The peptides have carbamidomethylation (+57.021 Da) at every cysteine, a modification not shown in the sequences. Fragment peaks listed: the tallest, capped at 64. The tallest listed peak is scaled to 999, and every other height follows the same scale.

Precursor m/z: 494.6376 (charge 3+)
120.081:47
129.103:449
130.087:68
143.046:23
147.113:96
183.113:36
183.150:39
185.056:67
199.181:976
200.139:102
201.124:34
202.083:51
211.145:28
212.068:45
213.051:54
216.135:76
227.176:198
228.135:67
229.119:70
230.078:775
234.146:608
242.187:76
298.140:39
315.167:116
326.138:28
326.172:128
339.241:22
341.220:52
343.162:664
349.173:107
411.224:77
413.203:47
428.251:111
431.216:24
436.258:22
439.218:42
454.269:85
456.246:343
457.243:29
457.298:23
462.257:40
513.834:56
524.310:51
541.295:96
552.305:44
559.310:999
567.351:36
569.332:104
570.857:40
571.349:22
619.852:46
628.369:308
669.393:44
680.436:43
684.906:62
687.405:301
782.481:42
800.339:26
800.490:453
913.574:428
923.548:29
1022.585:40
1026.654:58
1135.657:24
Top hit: LIDNIILKPLDSK
How sure: 99%
Theoretical neutral mass: 1480.8865 Da
Explained intensity: 90%
Backbone bonds with an ion: 12 of 12
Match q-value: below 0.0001
Residues the ladder does not order: none
Explained peaks:
120.081:47 unassigned
129.103:449 y1-H2O
130.087:68 y1-NH3
143.046:23 unassigned
147.113:96 y1
183.113:36 unassigned
183.150:39 PL-CO internal
185.056:67 unassigned
199.181:976 a2
200.139:102 NI-CO internal
201.124:34 ID-CO internal
202.083:51 DN-CO internal
211.145:28 PL internal
212.068:45 unassigned
213.051:54 unassigned
216.135:76 y2-H2O
227.176:198 b2
228.135:67 NI internal
229.119:70 ID internal
230.078:775 DN internal
234.146:608 y2
242.187:76 LK internal
298.140:39 unassigned
315.167:116 unassigned
326.138:28 unassigned
326.172:128 PLD internal
339.241:22 LKP internal
341.220:52 NII internal
343.162:664 IDN internal
349.173:107 y3
411.224:77 unassigned
413.203:47 PLDS internal
428.251:111 a4
431.216:24 unassigned
436.258:22 unassigned
439.218:42 b4-NH3
454.269:85 KPLD internal
456.246:343 b4
457.243:29 unassigned
457.298:23 unassigned
462.257:40 y4
513.834:56 y9++
524.310:51 unassigned
541.295:96 y5-H2O
552.305:44 b5-NH3
559.310:999 y5
567.351:36 unassigned
569.332:104 b5
570.857:40 y10++
571.349:22 unassigned
619.852:46 y11-NH3++
628.369:308 y11++
669.393:44 y6-H2O
680.436:43 unassigned
684.906:62 y12++
687.405:301 y6
782.481:42 y7-H2O
800.339:26 unassigned
800.490:453 y7
913.574:428 y8
923.548:29 unassigned
1022.585:40 unassigned
1026.654:58 y9
1135.657:24 unassigned

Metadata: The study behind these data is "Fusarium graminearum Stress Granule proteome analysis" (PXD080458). Sample source (organism): Fusarium graminearum. Sample conditions: extract: stress granule-enriched fraction. Digest: trypsin. Measurements were performed with Q Exactive as the instrument.